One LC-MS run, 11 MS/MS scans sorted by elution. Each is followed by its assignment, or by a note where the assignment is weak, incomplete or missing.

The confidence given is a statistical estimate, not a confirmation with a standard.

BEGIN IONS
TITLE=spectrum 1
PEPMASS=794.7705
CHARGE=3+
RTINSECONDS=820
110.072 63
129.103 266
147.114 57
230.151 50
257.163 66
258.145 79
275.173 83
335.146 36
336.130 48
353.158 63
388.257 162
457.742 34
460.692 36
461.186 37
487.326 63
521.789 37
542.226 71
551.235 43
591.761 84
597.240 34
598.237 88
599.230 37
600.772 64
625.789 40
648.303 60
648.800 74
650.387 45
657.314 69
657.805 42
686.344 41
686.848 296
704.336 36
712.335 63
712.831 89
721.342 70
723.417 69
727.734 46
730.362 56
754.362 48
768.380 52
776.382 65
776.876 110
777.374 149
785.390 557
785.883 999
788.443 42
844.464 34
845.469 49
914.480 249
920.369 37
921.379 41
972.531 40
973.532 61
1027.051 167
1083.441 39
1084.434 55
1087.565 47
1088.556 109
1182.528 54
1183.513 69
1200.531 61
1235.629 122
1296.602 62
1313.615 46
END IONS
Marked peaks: y6 (704.336), y8 +PI (914.480), y8^2 (457.742), y9^2 +K (521.789), y19^2 (1027.051), prec-H2O^3 (788.443)
Sequence: VTKPINKEADGSVKPITPMEAR isolated at M+1
Conf.: 60%

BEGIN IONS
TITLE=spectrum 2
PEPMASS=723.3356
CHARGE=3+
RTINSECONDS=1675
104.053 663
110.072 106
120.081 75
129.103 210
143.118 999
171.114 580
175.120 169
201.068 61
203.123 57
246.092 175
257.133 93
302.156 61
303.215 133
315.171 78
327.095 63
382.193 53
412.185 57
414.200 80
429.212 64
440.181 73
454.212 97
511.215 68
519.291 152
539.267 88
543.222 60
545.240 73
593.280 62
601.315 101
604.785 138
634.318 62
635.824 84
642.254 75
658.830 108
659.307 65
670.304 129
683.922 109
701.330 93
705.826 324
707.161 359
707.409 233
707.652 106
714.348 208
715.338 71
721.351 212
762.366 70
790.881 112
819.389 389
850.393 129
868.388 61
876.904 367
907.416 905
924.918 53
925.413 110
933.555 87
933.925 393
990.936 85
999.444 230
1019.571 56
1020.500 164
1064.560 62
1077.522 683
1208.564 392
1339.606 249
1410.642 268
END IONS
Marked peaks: y1 +R (175.120), y2 +K (303.215), y4 +SE (519.291), y5 +D (634.318), y6 +S (721.351), y7 +E (850.393), y8 +G (907.416), y8^2 (454.212), y9 +I (1020.500), y10 +G (1077.522), y10^2 (539.267), y11 +M (1208.564), y11^2 (604.785), y12 +M (1339.606), y12^2 (670.304), y13 +A (1410.642), y13^2 (705.826), y14^2 +I (762.366), y15^2 +G (790.881), y16^2 +G (819.389), y17^2 +N[+0.9840] (876.904), y18^2 +N (933.925), y19^2 +M (999.444), b2 +AV (171.114), b3 +M (302.156), y17-NH3^2 (868.388), y18-H2O^2 (924.918), y18-NH3^2 (925.413), y19-NH3^2 (990.936), a2 (143.118), int. MN (246.092), M immonium (104.053)
Sequence: AVMNN[+0.9840]GGIAMMGIGESDSEKR
Conf.: 98%
Modifications: deamidation on N5
Elemental formula: C86H146N26O33S3
Calculated mass: 2166.9708 Da
Cleavages seen: 18 of 20

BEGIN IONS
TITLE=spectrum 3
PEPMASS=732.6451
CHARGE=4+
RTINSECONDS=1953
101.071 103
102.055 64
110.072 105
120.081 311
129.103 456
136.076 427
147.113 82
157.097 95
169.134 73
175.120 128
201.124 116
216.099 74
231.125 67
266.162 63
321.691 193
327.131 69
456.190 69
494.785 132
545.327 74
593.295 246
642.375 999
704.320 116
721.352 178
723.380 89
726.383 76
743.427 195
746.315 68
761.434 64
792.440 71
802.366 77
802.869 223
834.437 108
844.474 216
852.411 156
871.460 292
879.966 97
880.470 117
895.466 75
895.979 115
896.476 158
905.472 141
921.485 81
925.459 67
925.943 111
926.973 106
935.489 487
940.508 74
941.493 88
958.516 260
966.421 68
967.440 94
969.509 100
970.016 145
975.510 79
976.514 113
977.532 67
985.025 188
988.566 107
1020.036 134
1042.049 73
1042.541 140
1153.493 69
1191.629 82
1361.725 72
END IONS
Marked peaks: y1 +R (175.120), y4 +ALW (545.327), y5 +P (642.375), y5^2 (321.691), y6 +T (743.427), y7 +T (844.474), y8 +N (958.516), b2 +KH (266.162), b8 (975.510), b15^2 (871.460), b16^2 +Q (935.489), b17^2 +V (985.025), b18^2 +N (1042.049), b21^2 +TTP (1191.629), y8-H2O (940.508), y8-NH3 (941.493), b16-NH3^2 (926.973), int. IS (201.124), int. SQ (216.099), Q immonium (101.071), E immonium (102.055), H immonium (110.072), F immonium (120.081), b8 iso1 (976.514)
Sequence: KHSQFISFPIRVDGEQVNTTPALWR isolated at M+1
Conf.: 90%
Modifications: none
Elemental formula: C133H204N38O37
Calculated mass: 2925.5250 Da
Cleavages seen: 10 of 24

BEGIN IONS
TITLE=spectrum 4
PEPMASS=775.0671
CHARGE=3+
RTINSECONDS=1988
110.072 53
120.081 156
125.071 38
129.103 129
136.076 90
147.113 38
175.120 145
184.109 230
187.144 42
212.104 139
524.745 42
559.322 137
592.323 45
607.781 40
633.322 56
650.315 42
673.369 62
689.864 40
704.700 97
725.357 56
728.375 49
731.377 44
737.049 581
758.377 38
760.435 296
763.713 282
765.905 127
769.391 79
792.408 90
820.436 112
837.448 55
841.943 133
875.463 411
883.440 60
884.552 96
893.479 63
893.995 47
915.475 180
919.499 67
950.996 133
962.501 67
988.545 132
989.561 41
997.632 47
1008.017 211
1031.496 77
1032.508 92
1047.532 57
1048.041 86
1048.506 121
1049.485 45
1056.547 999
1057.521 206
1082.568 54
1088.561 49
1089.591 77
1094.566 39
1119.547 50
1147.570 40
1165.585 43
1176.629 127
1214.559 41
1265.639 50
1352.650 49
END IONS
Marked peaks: nothing assigned
Sequence: no peptide assigned

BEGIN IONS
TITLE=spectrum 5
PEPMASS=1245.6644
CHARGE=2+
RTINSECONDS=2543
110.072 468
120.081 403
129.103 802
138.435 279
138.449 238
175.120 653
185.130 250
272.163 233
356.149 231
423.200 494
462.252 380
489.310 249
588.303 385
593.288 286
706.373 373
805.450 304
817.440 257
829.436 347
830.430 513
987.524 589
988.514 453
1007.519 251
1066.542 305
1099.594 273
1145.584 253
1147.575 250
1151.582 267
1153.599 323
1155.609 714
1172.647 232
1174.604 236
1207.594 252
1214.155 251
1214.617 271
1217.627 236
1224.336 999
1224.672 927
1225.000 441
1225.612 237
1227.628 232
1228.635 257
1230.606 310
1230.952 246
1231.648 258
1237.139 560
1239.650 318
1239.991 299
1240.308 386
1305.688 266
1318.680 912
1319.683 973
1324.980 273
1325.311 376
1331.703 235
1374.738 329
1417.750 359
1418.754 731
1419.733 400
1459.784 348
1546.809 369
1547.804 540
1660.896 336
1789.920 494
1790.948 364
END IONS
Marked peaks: y1 +R (175.120), y4 +GMV (462.252), y5 +M (593.288), y6 +L (706.373), y7 +V (805.450), y11 (1155.609), y12 +Y (1318.680), y13 +V (1417.750), y14 +E (1546.809), b2 +AL (185.130), b3 +S (272.163), b6 +STQ (588.303), b8 +IE (830.430), b11-H2O (1153.599), H immonium (110.072), y12 iso1 (1319.683), y13 iso1 (1418.754), y14 iso1 (1547.804)
Sequence: ALSSTQIELEVYGGHVVLMGMVR isolated at M+1
Conf.: 99%
Modifications: none
Elemental formula: C109H181N29O33S2
Calculated mass: 2488.2818 Da
Cleavages seen: 13 of 22

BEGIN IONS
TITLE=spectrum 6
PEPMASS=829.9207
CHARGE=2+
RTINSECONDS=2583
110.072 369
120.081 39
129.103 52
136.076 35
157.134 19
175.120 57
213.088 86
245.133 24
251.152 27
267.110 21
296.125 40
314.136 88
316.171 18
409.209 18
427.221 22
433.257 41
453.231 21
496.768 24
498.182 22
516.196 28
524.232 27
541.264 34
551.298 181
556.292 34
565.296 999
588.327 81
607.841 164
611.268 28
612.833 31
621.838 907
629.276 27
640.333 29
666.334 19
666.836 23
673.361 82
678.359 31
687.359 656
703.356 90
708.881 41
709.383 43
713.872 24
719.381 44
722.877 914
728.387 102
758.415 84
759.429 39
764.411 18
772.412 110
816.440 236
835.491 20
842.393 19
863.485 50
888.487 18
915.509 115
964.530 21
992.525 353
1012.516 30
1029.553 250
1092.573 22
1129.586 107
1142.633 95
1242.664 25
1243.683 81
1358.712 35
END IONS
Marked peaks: y1 +R (175.120), y4 +NWI (588.327), y5 +D (703.356), y6 +L (816.440), y7 +V (915.509), y8 +N (1029.553), y9 +L (1142.633), y10 +T (1243.683), y11 +D (1358.712), y12^2 +P (728.387), b5 (516.196), b6 +L (629.276), b8 +NV (842.393), y12-H2O^2 (719.381), b5-H2O (498.182), b6-H2O (611.268)
Sequence: SDPDTLNVLDNWIR isolated at M+1
Conf.: 99%
Modifications: none
Elemental formula: C72H112N20O25
Calculated mass: 1656.8107 Da
Cleavages seen: 10 of 13

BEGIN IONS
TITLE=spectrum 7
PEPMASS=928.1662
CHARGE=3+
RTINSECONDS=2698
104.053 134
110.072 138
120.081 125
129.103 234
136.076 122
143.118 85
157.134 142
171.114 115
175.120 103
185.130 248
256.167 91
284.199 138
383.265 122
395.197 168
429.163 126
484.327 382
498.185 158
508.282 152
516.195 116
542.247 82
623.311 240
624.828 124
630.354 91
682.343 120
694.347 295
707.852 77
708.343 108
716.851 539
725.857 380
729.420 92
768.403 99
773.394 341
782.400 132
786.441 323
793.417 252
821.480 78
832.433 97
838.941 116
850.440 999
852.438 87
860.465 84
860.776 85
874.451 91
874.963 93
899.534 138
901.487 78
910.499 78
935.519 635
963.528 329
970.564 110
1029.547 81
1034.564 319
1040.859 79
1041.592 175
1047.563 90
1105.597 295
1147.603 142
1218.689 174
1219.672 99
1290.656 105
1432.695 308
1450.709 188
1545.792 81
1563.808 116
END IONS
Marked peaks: y3 +M[+15.9949]TK (395.197), y4 +L (508.282), y5 +D (623.311), y6 +A (694.347), y7 +V (793.417), y8 +G (850.440), y9 +I (963.528), y10 +A (1034.564), y11 +A (1105.597), y12 +I (1218.689), b2 +AV (171.114), b3 +L (284.199), b4 +V (383.265), b8 (821.480), b9 +N (935.519), b11 +PD (1147.603), b12^2 +T (624.828), b13^2 +D (682.343), b14 +S (1450.709), b14^2 (725.857), b15 +I (1563.808), b15^2 (782.400), b16^2 +I (838.941), y1-H2O (129.103), y6-CH4SO (630.354), y7-CH4SO (729.420), y8-CH4SO (786.441), y8-H2O (832.433), y10-CH4SO (970.564), b14-H2O (1432.695), b14-H2O^2 (716.851), b15-H2O (1545.792), b15-H2O^2 (773.394), a2 (143.118), int. IA-CO (157.134), int. IA (185.130), int. IAA (256.167), int. PDTD (429.163), int. PDTDS (516.195), M immonium (104.053), H immonium (110.072)
Sequence: AVLVLGHMNPDTDSIIAAIGVADLM[+15.9949]TK isolated at M+1
Conf.: 99%
Modifications: oxidation on M25
Elemental formula: C121H205N31O39S2
Calculated mass: 2780.4452 Da
Cleavages seen: 19 of 26

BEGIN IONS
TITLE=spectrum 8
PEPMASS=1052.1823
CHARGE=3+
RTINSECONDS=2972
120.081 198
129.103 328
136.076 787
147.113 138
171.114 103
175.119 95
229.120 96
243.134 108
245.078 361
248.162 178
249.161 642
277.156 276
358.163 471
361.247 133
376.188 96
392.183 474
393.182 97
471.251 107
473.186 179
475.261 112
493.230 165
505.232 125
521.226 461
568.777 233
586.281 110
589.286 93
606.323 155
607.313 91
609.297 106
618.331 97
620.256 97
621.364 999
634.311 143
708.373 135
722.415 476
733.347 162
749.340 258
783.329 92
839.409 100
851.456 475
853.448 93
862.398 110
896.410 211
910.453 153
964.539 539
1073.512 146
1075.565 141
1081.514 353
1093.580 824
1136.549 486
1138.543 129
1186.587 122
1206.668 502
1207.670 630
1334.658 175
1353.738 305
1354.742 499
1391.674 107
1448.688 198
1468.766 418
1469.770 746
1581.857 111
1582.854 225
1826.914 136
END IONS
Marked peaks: y1 +R (175.119), y5 (609.297), y6 +V (708.373), y7 +M (839.409), y8 +A (910.453), y10 +PE (1136.549), y10^2 (568.777), y12 +PT (1334.658), y13 +G (1391.674), y14 +G (1448.688), b2 +IG (171.114), b5 +VNS (471.251), b11 (1073.512), b12 +L (1186.587), F immonium (120.081), Y immonium (136.076)
Sequence: IGVNSGSLETDLIDQYGGPTPEAMVESAFR isolated at M+1
Conf.: 90%
Modifications: none
Elemental formula: C136H213N35O49S
Calculated mass: 3152.4972 Da
Cleavages seen: 13 of 29

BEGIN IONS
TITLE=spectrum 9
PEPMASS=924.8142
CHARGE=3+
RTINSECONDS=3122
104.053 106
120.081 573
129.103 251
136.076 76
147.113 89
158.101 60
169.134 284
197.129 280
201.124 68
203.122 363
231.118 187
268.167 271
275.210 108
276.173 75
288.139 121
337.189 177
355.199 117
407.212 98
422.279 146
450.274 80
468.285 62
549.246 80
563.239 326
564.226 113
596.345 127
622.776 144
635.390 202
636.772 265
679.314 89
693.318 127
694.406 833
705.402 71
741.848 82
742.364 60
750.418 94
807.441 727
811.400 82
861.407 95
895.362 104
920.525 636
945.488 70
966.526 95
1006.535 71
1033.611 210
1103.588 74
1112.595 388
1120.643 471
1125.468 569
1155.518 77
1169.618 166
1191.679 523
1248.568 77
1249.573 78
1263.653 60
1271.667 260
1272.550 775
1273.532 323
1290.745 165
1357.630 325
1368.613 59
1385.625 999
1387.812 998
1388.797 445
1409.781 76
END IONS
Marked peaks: y1 +K (147.113), y2 +K (275.210), y3 +F (422.279), y5 +NV (635.390), y6 +D (750.418), y7 +G (807.441), y8 +L (920.525), y9 +L (1033.611), y10 +S (1120.643), y11 +A (1191.679), y11^2 (596.345), y12 +V (1290.745), y13 +P (1387.812), y13^2 (694.406), y20^2 (1112.595), y21^2 +N (1169.618), y23^2 +GF (1271.667), b2 +MV (231.118), b3 +G (288.139), b5 +FN (549.246), b10 (1125.468), b11 +F (1272.550), b12 +I (1385.625), y1-H2O (129.103), y20-H2O^2 (1103.588), b12-NH3 (1368.613), a2 (203.122), a12 (1357.630), int. PV-CO (169.134), int. PV (197.129), int. SL (201.124), int. PVA (268.167), int. FK (276.173), int. PVAS (355.199), int. PVASL (468.285), M immonium (104.053), F immonium (120.081)
Sequence: MVGFNPDNIDFIPVASLLGDNVFKK plus a sodium ion in place of a proton (+21.982 Da), site not determined
Conf.: 90%

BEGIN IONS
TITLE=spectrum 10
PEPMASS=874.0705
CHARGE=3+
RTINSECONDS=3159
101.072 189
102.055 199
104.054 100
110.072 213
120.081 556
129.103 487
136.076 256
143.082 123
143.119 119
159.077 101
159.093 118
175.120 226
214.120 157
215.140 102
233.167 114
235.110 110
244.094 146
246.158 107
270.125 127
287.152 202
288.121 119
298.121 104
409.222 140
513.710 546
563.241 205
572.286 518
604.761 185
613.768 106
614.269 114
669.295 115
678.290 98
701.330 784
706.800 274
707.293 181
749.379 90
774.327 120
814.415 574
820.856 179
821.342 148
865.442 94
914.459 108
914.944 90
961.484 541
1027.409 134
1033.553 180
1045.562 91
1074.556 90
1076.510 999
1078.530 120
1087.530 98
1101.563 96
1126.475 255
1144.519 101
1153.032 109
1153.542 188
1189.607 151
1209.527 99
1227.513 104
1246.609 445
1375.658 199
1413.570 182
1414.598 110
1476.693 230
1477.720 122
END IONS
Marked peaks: y1 +R (175.120), y2 +A (246.158), y3 +Y (409.222), y4 +Y (572.286), y5 +E (701.330), y6 +L (814.415), y7 +F (961.484), y8 +D (1076.510), y9 +I (1189.607), y10 +G (1246.609), y11 +E (1375.658), y19^2 (1153.032), y19-NH3^2 (1144.519), b2-NH3 (298.121), b6-H2O (774.327), b8-H2O^2 (513.710), b9-NH3 (1126.475), b9-H2O^2 (563.241), b10-NH3 (1227.513), b10-H2O^2 (613.768), b11-H2O^2 (678.290), b12-NH3 (1413.570), b12-H2O^2 (706.800), b12-NH3^2 (707.293), b14-H2O^2 (820.856), b14-NH3^2 (821.342), a1 (101.072), a2 (287.152), int. AY (235.110), int. DQ (244.094), int. TEG (288.121), E immonium (102.055), H immonium (110.072), F immonium (120.081), Y immonium (136.076), W immonium (159.093), b10-H2O^2 iso1 (614.269), y19^2 iso1 (1153.542)
Sequence: QWDQAYHDVTEGIDFLEYYAR isolated at M+1
Conf.: 98%
Modifications: none
Elemental formula: C120H163N29O38
Calculated mass: 2618.1714 Da
Cleavages seen: 12 of 20

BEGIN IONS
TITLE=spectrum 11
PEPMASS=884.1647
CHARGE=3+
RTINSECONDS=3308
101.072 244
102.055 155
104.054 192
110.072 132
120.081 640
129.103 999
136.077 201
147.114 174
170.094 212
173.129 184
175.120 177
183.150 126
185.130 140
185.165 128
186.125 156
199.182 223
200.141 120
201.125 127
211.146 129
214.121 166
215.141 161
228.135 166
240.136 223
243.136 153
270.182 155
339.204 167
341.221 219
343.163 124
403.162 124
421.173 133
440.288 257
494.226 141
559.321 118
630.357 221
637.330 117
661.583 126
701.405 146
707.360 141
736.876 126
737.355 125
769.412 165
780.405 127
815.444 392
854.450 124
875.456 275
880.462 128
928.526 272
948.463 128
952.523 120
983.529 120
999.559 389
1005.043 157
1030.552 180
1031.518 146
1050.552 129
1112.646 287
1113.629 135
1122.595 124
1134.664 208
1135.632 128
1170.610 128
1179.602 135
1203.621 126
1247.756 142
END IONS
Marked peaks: y1 +R (175.120), y5 (559.321), y6 +A (630.357), y7 +A (701.405), y8 +N (815.444), y9 +L (928.526), y10 +A (999.559), y11 +L (1112.646), b3 +IIN (341.221), b4 +V (440.288), y19-NH3^2 (983.529), y23-NH3^2 (1203.621), a2 (199.182), int. IND (343.163), Q immonium (101.072), E immonium (102.055)
Sequence: IINVINDIADQTNLLALNAAIEAAR isolated at M+1
Conf.: 85%
Modifications: none
Elemental formula: C115H197N33O38
Calculated mass: 2648.4497 Da
Cleavages seen: 10 of 24

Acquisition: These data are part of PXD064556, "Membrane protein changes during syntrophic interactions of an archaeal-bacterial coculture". Species in the dataset: Nitratidesulfovibrio vulgaris str. Hildenborough and Methanococcus maripaludis S2. The protease used was trypsin. Spectra from Orbitrap Exploris 480, fragmentation method HCD.